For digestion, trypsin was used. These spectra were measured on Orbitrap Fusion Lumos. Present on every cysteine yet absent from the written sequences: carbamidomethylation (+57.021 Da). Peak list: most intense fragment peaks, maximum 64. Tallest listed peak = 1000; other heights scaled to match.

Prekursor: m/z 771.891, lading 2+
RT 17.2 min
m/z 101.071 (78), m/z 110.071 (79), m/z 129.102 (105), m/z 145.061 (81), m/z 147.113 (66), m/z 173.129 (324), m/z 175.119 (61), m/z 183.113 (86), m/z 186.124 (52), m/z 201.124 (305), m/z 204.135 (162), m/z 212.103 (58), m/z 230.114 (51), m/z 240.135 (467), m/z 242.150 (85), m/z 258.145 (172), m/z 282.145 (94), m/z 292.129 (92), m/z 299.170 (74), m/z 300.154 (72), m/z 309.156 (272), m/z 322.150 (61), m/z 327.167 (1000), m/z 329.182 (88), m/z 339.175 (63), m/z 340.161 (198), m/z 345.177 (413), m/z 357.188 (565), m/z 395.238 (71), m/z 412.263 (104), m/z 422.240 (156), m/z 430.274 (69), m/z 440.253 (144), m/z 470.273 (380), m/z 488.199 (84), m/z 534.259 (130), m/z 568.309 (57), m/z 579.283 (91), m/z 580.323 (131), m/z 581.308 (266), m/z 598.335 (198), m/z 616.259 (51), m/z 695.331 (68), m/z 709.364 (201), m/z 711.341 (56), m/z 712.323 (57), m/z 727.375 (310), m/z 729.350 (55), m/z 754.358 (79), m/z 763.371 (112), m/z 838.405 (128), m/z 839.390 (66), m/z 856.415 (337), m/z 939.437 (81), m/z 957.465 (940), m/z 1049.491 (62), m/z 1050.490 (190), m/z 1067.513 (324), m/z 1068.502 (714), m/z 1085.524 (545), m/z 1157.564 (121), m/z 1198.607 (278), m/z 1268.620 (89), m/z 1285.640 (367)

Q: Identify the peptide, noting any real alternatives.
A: GSISIQTEEQIH(ox)GK
Confidence: 90%

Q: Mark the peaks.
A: imm(Q) = 101.071, imm(H) = 110.071, y1-H2O = 129.102, b2 = 145.061, y1 = 147.113, int(SI-CO) = 173.129, int(SI-H2O) = 183.113, y2-H2O = 186.124, int(SI) = 201.124, y2 = 204.135, int(QT-H2O) = 212.103, int(QT) = 230.114, b3-H2O = 240.135, int(IQ) = 242.150, b3 = 258.145, b4-H2O = 327.167, int(SIQ) = 329.182, y3-NH3 = 340.161, b4 = 345.177, y3 = 357.188, b5-H2O = 440.253, y4 = 470.273, int(QTEE) = 488.199, y9-H2O++ = 534.259, b6-H2O = 568.309, y5-NH3 = 581.308, y5 = 598.335, y6-H2O = 709.364, y6 = 727.375, y7-H2O = 838.405, y7-NH3 = 839.390, y7 = 856.415, y8 = 957.465, y9-H2O = 1067.513, y9-NH3 = 1068.502, y9 = 1085.524, y10 = 1198.607, y11-NH3 = 1268.620, y11 = 1285.640

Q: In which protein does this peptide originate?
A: Semenogelin-2 (SEMG2, Q02383), residues 372 to 385.